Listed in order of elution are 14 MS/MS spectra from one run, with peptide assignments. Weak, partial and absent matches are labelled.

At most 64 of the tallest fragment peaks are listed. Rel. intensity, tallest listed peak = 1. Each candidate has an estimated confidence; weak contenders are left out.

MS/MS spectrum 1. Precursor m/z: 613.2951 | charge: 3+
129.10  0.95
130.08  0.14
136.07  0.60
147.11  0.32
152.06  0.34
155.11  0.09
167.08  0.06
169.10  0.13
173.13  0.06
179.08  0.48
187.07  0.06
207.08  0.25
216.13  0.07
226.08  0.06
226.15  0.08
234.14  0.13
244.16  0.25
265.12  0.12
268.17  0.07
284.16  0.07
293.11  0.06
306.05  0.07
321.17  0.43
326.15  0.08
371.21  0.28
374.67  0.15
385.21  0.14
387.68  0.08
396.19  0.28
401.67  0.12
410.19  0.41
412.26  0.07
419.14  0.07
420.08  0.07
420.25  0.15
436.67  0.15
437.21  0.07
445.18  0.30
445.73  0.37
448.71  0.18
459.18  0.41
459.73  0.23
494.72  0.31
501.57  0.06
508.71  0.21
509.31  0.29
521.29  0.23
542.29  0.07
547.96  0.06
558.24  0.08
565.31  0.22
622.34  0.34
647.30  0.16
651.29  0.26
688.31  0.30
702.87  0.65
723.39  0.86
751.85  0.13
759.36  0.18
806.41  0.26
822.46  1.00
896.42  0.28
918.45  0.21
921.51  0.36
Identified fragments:
- 822.46: y8
- 129.10: y1-H2O
- 723.39: y7
- 321.17: y3
- 410.19: b8-H3PO4(2+)
- 459.18: b8(2+)
- 921.51: y9
- 622.34: y6
- 147.11: y1
- 806.41: y16-H3PO4(2+)
- 651.29: b6-H3PO4
- 459.73: b9-H3PO4(2+)
- 521.29: y5
- 918.45: b9-H3PO4
- 508.71: b9(2+)
- 759.36: b14(2+)
- 374.67: b7-H3PO4(2+)
- 420.25: y4
- 130.08: y1-NH3
- 234.14: y2
- 169.10: int PA
- 558.24: b10(2+)
- 326.15: b6-H3PO4(2+)
- 216.13: b2
- 268.17: int PAV
Peptide call: KSDNHS[Phospho]PAVVTTTVSSK, good, 85% or KS[Phospho]DNHSPAVVTTTVSSK, speculative, 10%
Modifications: phosphorylation on S6 | Elemental formula: C73H125N22O31P | Cleavages seen: 10 of 16 | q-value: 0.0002 | Protein's organism: Homo sapiens | Order taken from the database: K1-S2, D3-A8

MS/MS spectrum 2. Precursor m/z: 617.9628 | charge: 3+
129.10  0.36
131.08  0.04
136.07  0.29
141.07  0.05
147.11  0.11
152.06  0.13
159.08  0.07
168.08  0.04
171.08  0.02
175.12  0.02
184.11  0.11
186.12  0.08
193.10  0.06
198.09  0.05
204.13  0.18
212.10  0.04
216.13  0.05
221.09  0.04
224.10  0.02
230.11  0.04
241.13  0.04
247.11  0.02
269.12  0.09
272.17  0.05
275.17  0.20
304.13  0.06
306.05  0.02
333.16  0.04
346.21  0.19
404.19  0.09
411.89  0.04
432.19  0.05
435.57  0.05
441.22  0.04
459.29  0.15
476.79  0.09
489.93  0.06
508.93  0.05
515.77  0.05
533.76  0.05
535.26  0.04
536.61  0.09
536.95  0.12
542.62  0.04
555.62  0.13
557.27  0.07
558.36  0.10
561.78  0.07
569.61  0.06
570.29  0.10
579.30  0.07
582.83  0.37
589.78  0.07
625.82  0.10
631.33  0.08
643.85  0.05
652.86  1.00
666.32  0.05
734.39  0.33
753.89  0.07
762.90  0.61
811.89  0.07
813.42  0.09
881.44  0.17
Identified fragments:
- 652.86: y13-H3PO4(2+)
- 762.90: y15-H3PO4(2+)
- 582.83: y11(2+)
- 129.10: y1-H2O
- 734.39: y14-H3PO4(2+)
- 275.17: y3
- 346.21: y4
- 204.13: y2
- 459.29: y5
- 147.11: y1
- 558.36: y6
- 476.79: y9(2+)
- 269.12: b4-H2O
- 813.42: y16-H3PO4(2+)
- 186.12: y2-H2O
- 159.08: int GT
- 811.89: y15(2+)
- 193.10: int GY-CO
- 141.07: int GT-H2O
- 432.19: b5-H2O
- 666.32: y12(2+)
- 230.11: b3
- 221.09: int GY
- 212.10: b3-H2O
- 131.08: int GT-CO
Peptide call: AGTGYAS[Phospho]PDRTHVLAAGK, firm, 99%
Modifications: phosphorylation on S7 | Elemental formula: C76H123N24O28P | Cleavages seen: 10 of 17 | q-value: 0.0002 | Protein's organism: Homo sapiens | Order taken from the database: A1-T3, G4-A6, P8-D9, R10-H12

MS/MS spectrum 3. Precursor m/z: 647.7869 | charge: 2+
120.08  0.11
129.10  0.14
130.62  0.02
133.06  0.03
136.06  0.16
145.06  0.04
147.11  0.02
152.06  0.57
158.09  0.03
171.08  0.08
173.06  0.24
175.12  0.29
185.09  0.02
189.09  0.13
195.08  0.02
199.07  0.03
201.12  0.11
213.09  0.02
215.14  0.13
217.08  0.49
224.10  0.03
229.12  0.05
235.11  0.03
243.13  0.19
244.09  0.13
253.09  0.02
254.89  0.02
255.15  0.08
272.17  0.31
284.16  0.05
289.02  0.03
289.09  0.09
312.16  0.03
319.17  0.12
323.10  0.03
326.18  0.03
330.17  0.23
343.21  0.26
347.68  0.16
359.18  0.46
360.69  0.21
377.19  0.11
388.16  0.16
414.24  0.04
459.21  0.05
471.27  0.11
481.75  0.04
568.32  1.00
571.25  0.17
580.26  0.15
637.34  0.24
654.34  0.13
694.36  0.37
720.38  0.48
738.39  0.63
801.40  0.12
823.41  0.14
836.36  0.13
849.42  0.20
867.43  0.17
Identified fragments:
- 568.32: y6
- 738.39: y8-H3PO4
- 217.08: b2
- 272.17: y2
- 175.12: y1
- 343.21: y3
- 637.34: y7-H3PO4
- 330.17: b3
- 243.13: int LE
- 867.43: y9-H3PO4
- 836.36: y8
- 215.14: int LE-CO
- 189.09: a2
- 319.17: y7-H3PO4(2+)
- 471.27: y5
- 201.12: int DL-CO
- 255.15: y2-NH3
- 229.12: int DL
- 459.21: b4
- 414.24: y4
- 312.16: b3-H2O
- 199.07: b2-H2O
- 158.09: y1-NH3
Peptide call: TDLETS[Phospho]PGAAPR, firm, 98%
Modifications: phosphorylation on S6 | Elemental formula: C50H84N15O23P | Cleavages seen: 9 of 11 | Protein's organism: Homo sapiens | Order taken from the database: T1-D2, T5-S6

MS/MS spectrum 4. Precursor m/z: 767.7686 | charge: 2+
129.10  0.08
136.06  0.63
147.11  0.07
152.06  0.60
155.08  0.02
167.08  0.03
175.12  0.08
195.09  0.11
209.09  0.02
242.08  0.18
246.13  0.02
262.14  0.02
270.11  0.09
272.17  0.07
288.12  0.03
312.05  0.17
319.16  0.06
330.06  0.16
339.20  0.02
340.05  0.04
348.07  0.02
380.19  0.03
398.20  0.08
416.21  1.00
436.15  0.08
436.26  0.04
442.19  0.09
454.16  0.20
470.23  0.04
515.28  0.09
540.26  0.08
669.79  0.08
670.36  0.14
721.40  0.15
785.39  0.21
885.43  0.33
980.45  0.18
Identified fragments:
- 416.21: y4
- 885.43: y9
- 242.08: b3-H3PO4
- 270.11: int PGD
- 515.28: y5
- 129.10: y1-H2O
- 398.20: y4-H2O
- 147.11: y1
- 319.16: y3
- 470.23: int PGSEV
- 340.05: b3
- 262.14: y2
Peptide call: S[Phospho]GDET[Phospho]PGSEVPGDK, firm, 99%
Modifications: phosphorylation on S1 and phosphorylation on T5 | Elemental formula: C55H89N15O32P2 | Cleavages seen: 7 of 13 | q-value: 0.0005 | Protein's organism: Homo sapiens | Order taken from the database: S1-D3, E4-T5, P6-E9

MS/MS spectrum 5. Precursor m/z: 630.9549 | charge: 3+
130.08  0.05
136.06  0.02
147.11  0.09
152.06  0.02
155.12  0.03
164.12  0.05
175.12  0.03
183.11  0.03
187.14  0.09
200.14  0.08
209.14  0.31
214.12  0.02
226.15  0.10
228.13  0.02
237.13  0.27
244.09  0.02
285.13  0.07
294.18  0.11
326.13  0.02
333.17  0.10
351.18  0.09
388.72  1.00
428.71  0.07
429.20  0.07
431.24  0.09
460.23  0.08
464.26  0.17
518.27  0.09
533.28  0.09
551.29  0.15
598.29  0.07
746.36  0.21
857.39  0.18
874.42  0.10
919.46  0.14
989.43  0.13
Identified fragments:
- 209.14: a2
- 237.13: b2
- 746.36: y6
- 857.39: y7-NH3
- 464.26: b4
- 551.29: b5
- 919.46: b9-H3PO4
- 989.43: y8
- 294.18: y2
- 333.17: b3-H2O
- 874.42: y7
- 351.18: b3
- 431.24: y3
- 533.28: b5-H2O
- 518.27: y4
- 147.11: y1
- 200.14: int NL-CO
- 460.23: b9-H3PO4(2+)
- 429.20: y7-NH3(2+)
- 598.29: p-H3PO4(3+)
- 285.13: int HF
- 428.71: y7-H2O(2+)
- 130.08: y1-NH3
- 214.12: int VN
- 228.13: int NL
- 244.09: int DQ
Peptide call: HVNLSAS[Phospho]LDQNNSHFK, fair, 65% or HVNLS[Phospho]ASLDQNNSHFK, speculative, 30%
Protein's organism: Homo sapiens

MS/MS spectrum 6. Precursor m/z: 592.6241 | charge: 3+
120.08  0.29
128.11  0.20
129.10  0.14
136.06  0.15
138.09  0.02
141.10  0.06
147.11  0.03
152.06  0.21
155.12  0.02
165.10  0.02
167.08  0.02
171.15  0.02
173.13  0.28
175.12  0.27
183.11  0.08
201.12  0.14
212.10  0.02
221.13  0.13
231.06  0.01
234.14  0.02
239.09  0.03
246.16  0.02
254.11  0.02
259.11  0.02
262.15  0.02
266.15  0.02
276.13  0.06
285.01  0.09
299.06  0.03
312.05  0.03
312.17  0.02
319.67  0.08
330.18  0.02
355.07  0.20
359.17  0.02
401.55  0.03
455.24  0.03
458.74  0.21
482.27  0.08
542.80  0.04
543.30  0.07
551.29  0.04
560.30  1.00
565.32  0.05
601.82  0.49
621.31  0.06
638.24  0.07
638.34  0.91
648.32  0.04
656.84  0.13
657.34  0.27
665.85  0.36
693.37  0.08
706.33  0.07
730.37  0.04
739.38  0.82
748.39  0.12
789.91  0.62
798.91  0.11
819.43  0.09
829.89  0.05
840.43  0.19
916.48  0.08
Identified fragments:
- 560.30: y9(2+)
- 638.34: y5
- 739.38: y12-H3PO4(2+)
- 789.91: y13-H3PO4(2+)
- 601.82: y10-H3PO4(2+)
- 665.85: y11-H3PO4(2+)
- 120.08: Imm-F
- 173.13: a2
- 175.12: y1
- 201.12: b2
- 183.11: b2-H2O
- 319.67: y5(2+)
- 706.33: y11-NH3(2+)
- 276.13: int FQ
- 621.31: y5-NH3
- 829.89: y13-H2O(2+)
- 551.29: y9-H2O(2+)
- 455.24: y7(2+)
- 312.17: y2
- 330.18: b3-H2O
Peptide call: VTFQT[Phospho]PLRDPQTHR, firm, 99%
Modifications: phosphorylation on T5 | Elemental formula: C74H119N24O25P | Cleavages seen: 6 of 13 | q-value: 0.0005 | Protein's organism: Homo sapiens | Order taken from the database: V1-T2, F3-T5, P6-L7, R8-D9, P10-T12

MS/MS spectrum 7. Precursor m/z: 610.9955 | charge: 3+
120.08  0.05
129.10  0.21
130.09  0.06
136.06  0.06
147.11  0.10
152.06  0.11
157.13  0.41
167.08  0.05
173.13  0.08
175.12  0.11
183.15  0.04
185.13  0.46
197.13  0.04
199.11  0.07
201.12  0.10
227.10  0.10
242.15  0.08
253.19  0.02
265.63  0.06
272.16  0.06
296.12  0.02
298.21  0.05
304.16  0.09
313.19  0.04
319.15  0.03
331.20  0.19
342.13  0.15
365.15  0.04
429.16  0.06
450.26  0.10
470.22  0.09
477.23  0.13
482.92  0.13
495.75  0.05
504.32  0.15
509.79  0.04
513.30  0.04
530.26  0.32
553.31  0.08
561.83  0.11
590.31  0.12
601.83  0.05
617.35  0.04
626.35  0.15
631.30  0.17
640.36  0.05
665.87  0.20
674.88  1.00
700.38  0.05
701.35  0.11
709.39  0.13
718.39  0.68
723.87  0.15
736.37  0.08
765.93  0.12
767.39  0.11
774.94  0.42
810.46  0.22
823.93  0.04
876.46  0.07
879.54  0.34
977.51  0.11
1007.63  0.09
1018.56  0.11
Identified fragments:
- 674.88: y12-H3PO4(2+)
- 718.39: y13-H3PO4(2+)
- 185.13: b2
- 774.94: y14-H3PO4(2+)
- 157.13: a2
- 879.54: y8-H3PO4
- 810.46: y15-H3PO4(2+)
- 129.10: y1-H2O
- 331.20: y3
- 723.87: y12(2+)
- 504.32: y9-H3PO4(2+)
- 342.13: int PED
- 626.35: y11-H3PO4(2+)
- 561.83: y10-H3PO4(2+)
- 977.51: y8
- 201.12: int LS
- 147.11: y1
- 227.10: int PE
- 1007.63: y9-H3PO4
- 470.22: int PEDK
- 553.31: y9(2+)
- 173.13: int LS-CO
- 199.11: int PE-CO
- 429.16: int SPED
- 272.16: int ALS
- 130.09: y1-NH3
- 298.21: b3
- 823.93: y14(2+)
- 513.30: y5-H3PO4
- 313.19: y3-H2O
Peptide call: LALSPEDKPIRLS[Phospho]PSK, firm, 98%
Modifications: phosphorylation on S13 | Elemental formula: C78H136N21O27P | Cleavages seen: 7 of 15 | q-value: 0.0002 | Protein's organism: Homo sapiens | Order taken from the database: L1-A2, P5-D7, P9-S13, P14-S15

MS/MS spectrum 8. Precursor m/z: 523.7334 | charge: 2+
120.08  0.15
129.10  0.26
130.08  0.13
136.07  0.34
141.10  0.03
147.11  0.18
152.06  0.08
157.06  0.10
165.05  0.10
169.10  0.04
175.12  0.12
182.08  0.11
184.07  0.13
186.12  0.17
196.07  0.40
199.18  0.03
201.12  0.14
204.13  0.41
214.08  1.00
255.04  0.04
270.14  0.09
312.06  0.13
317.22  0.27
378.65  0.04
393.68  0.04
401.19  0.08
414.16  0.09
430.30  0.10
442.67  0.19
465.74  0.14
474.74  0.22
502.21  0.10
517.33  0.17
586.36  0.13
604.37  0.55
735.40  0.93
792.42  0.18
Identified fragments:
- 214.08: b3-H3PO4
- 735.40: y7
- 604.37: y6
- 204.13: y2
- 317.22: y3
- 129.10: y1-H2O
- 474.74: p-H3PO4(2+)
- 147.11: y1
- 792.42: y8
- 517.33: y5
- 186.12: y2-H2O
- 201.12: int SL
- 312.06: b3
- 130.08: y1-NH3
- 586.36: y6-H2O
- 157.06: b2-H3PO4
- 430.30: y4
- 255.04: b2
Peptide call: SS[Phospho]GMSSLLGK, tentative, 55% or S[Phospho]SGMSSLLGK, tentative, 40%
Protein's organism: Homo sapiens

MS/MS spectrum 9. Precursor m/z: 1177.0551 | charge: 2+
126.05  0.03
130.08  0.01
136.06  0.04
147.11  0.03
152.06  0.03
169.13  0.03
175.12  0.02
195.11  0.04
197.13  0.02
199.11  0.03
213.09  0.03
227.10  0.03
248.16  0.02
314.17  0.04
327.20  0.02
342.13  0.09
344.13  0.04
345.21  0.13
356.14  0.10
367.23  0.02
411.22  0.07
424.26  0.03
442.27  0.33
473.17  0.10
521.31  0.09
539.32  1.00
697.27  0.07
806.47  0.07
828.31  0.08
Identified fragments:
- 539.32: y5
- 442.27: y4
- 345.21: y3
- 473.17: b4
- 356.14: int EPE
- 342.13: int PDE
- 521.31: y5-H2O
- 828.31: b7
- 806.47: y8
- 697.27: int PDEPEE
- 195.11: int PP
- 344.13: b3
- 227.10: int EP
- 213.09: int PD
- 424.26: y4-H2O
- 169.13: int PV-CO
- 199.11: int PT
- 147.11: y1
- 367.23: int PVVA
- 197.13: int PV
- 248.16: y2
- 327.20: y3-H2O
- 130.08: y1-NH3
Peptide call: MPDEPEEPVVAVSS[Phospho]PAVPPPTK, fair, 70% or MPDEPEEPVVAVS[Phospho]SPAVPPPTK, speculative, 20%
Protein's organism: Homo sapiens

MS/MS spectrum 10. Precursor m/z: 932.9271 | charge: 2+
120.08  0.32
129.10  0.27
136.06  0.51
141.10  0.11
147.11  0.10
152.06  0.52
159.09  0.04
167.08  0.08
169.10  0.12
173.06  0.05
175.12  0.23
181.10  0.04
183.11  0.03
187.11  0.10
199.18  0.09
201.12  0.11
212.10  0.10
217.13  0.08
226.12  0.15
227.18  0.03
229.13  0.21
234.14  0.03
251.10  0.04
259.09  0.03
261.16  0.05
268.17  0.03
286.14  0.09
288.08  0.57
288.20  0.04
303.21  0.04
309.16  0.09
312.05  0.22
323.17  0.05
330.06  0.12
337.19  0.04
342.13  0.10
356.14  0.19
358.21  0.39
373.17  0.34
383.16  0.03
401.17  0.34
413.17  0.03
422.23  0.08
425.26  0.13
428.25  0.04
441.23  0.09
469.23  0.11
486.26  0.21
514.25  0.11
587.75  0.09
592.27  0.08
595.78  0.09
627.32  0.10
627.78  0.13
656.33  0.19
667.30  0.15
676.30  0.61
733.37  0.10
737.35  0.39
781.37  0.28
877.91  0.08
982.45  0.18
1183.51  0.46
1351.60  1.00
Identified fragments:
- 1351.60: y11
- 676.30: y11(2+)
- 288.08: b3
- 1183.51: y9
- 373.17: a4
- 401.17: b4
- 781.37: y5
- 175.12: y1
- 486.26: a5
- 667.30: y11-H2O(2+)
- 226.12: int PAG
- 627.78: y10(2+)
- 425.26: y3
- 514.25: b5
- 173.06: b2
- 288.20: y2
- 383.16: b4-H2O
Peptide call: GDDLLPAGTEDY[Phospho]IHIR, firm, 99%
Modifications: phosphorylation on Y12 | Elemental formula: C78H122N21O30P | Cleavages seen: 10 of 15 | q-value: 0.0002 | Order taken from the database: G1-D2, G8-D11, Y12-I13

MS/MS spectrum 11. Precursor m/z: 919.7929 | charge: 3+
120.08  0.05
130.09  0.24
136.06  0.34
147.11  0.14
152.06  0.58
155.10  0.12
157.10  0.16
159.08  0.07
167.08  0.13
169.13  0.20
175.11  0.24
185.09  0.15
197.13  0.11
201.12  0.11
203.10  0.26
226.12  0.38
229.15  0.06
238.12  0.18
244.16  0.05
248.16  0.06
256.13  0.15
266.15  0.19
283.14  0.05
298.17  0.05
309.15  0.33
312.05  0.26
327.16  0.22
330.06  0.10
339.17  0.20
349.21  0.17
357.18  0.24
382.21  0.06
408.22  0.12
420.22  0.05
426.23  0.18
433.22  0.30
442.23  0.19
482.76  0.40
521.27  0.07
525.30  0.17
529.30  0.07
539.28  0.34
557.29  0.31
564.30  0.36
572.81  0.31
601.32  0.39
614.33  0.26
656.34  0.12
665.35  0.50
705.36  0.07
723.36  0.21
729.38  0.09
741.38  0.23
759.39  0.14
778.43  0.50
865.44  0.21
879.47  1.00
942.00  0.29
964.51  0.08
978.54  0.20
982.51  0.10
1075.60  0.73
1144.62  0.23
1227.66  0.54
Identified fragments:
- 879.47: y8
- 1075.60: y10
- 665.35: y6
- 778.43: y7
- 564.30: y5
- 309.15: int PQT-H2O
- 557.29: int PSATSL
- 572.81: y11-H3PO4(2+)
- 203.10: b2
- 357.18: int TPSA
- 130.09: y1-NH3
- 175.11: y3(2+)
- 1144.62: y11-H3PO4
- 741.38: b8-H2O
- 327.16: int PQT
- 978.54: y9
- 238.12: int PSA-H2O
- 426.23: int SLPQ
- 525.30: int PQTVV
- 349.21: y3
- 256.13: int PSA
- 185.09: b2-H2O
- 759.39: b8
- 147.11: y1
- 656.34: int PQTVVM
- 529.30: y10-H2O(2+)
- 248.16: y2
- 298.17: int SLP
Peptide call: TTPSATSLPQTVVMTS[Phospho]PVTLTSQTTK, good, 90%
Modifications: phosphorylation on S16 | Elemental formula: C114H198N29O45PS | Cleavages seen: 11 of 25 | Protein's organism: Homo sapiens | Order taken from the database: P3-L8, P9-S16, S22-Q23

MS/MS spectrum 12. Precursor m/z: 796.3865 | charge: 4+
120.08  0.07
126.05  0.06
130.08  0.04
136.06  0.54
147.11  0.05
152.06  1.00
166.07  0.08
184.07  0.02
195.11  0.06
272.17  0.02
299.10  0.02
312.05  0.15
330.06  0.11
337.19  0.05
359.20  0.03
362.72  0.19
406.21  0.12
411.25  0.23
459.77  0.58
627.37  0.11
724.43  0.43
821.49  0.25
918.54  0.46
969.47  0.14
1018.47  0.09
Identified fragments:
- 459.77: y10(2+)
- 918.54: y10
- 724.43: y8
- 821.49: y9
- 411.25: y9(2+)
- 362.72: y8(2+)
- 195.11: int PP
- 147.11: y1
- 337.19: int PPAA
- 130.08: y1-NH3
- 184.07: b2-H3PO4
Peptide call: NS[Phospho]PGLGSLVS[Phospho]PHGPHMPPAASIPPPPGLGGVK, speculative, 30% or NS[Phospho]PGLGSLVSPHGPHMPPAAS[Phospho]IPPPPGLGGVK, speculative, 10% or NSPGLGSLVS[Phospho]PHGPHMPPAAS[Phospho]IPPPPGLGGVK, speculative, 5% or NSPGLGS[Phospho]LVS[Phospho]PHGPHMPPAASIPPPPGLGGVK, speculative, 5%

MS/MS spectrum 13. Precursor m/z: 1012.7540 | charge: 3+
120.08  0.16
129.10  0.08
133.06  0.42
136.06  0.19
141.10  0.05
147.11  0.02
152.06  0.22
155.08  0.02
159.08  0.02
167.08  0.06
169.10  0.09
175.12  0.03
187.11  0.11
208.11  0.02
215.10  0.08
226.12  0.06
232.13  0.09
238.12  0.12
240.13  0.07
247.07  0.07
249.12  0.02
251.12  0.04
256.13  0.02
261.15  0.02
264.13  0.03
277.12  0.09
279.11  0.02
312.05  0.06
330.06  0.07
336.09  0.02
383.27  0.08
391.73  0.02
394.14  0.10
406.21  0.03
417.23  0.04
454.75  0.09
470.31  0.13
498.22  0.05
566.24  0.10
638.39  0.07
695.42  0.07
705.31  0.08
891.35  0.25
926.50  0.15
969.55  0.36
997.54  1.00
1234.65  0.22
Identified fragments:
- 997.54: b11
- 133.06: y1
- 969.55: a11
- 1234.65: b14-H3PO4
- 120.08: Imm-F
- 926.50: b10
- 470.31: b4
- 238.12: int SPA-H2O
- 394.14: int FMD
- 277.12: int EF
- 232.13: y2
- 454.75: b10-H2O(2+)
- 169.10: int PA
- 383.27: b3
- 215.10: y2-NH3
- 695.42: b7
- 240.13: int APA
- 247.07: int MD
- 638.39: b6
- 226.12: int PAG
- 141.10: int PA-CO
- 498.22: int PPSSE
- 251.12: int FM-CO
- 249.12: int EF-CO
- 336.09: int PAS[Phospho]
- 391.73: b8(2+)
- 279.11: int FM
- 256.13: int SPA
Peptide call: RLLSPAGSSGAPAS[Phospho]PAC[Carbamidomethyl]SS[Phospho]PPSSEFMDVN, tentative, 40% or RLLSPAGSSGAPAS[Phospho]PAC[Carbamidomethyl]SSPPSS[Phospho]EFMDVN, speculative, 15% or RLLSPAGSSGAPAS[Phospho]PAC[Carbamidomethyl]SSPPS[Phospho]SEFMDVN, speculative, 10% or RLLSPAGSSGAPAS[Phospho]PAC[Carbamidomethyl]S[Phospho]SPPSSEFMDVN, speculative, 5%

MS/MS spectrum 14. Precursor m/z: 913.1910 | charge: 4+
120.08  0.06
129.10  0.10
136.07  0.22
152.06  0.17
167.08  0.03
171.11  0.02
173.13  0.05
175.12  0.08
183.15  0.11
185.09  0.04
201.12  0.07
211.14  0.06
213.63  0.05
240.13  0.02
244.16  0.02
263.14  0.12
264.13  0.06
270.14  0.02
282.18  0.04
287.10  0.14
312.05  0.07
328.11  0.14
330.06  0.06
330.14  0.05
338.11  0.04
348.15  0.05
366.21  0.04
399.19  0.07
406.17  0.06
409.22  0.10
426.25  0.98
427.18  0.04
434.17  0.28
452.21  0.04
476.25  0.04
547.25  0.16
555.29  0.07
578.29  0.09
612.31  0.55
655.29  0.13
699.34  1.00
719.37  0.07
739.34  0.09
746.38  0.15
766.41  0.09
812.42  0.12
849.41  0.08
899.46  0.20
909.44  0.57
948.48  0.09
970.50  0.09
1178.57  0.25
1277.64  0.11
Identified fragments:
- 699.34: y7
- 426.25: y4
- 909.44: b10-H3PO4
- 612.31: y6
- 899.46: y9
- 746.38: b9-H3PO4
- 328.11: int PDD
- 655.29: int PDDVLD
- 812.42: y8
- 183.15: int PL-CO
- 409.22: y4-NH3
- 578.29: b7-H3PO4
- 970.50: y10
- 175.12: y1
- 555.29: y5
- 201.12: int SL
- 211.14: int PL
- 173.13: int SL-CO
- 348.15: int PYS
- 330.14: int PYS-H2O
- 213.63: y4(2+)
- 282.18: int PLA
- 427.18: int PDDV
- 476.25: int KPYS
- 338.11: b3
- 185.09: int PS
- 167.08: int PS-H2O
- 240.13: b3-H3PO4
- 171.11: b2
Peptide call: VAS[Phospho]PPSGPAYPDDVLDYGLKPYSPLASLSGEPPGR, good, 85%
Modifications: phosphorylation on S3 | Elemental formula: C162H246N39O55P | Cleavages seen: 10 of 34 | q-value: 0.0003 | Protein's organism: Homo sapiens | Order taken from the database: V1-A2, P4-L25, P32-G34

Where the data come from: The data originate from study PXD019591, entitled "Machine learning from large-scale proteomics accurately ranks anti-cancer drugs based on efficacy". The sample originates from Homo sapiens. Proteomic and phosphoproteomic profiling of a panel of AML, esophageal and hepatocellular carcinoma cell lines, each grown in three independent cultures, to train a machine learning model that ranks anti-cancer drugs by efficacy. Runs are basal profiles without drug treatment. Experimental condition: material: cancer cell line. Protein digestion was performed with trypsin. Acquired on Q Exactive Plus.